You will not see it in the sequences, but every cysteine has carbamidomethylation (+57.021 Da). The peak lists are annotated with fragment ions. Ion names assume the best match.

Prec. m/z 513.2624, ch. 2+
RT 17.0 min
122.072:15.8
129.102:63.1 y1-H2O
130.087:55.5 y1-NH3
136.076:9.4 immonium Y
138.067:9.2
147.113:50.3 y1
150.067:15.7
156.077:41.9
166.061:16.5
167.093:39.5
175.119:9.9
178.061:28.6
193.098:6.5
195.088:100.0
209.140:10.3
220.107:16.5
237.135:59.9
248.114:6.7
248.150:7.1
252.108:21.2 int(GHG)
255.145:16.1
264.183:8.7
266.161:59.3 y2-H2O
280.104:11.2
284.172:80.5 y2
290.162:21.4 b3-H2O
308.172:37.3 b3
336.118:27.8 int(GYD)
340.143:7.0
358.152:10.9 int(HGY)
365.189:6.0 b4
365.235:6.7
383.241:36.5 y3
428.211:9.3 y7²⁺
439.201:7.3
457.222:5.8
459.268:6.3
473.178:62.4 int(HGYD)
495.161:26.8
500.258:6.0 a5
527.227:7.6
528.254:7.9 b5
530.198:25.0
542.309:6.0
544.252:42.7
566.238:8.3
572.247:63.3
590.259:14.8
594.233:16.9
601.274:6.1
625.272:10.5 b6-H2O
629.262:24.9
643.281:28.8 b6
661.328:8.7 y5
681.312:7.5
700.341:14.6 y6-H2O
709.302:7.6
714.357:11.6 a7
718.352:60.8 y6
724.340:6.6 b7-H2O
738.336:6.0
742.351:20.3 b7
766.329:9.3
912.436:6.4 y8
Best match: IGHGYDVHK 99%
Mods: none; Elemental formula: C46H68N14O13; Share of listed intensity explained: 50%; Bond coverage: 8 of 8; Protein's organism: Proteus mirabilis; Neutral mass: 1024.510 Da; Residues whose order the peaks leave open: none

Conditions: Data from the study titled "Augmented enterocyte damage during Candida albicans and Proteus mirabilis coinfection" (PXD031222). Organisms in this study: Candida albicans and Proteus mirabilis HI4320. The sample: strain: HI4320; medium: KBM cell culture medium; treatment: none (unconditioned medium); time: 5 h. The proteins underwent trypsin digestion. Analysis was carried out on Q Exactive HF.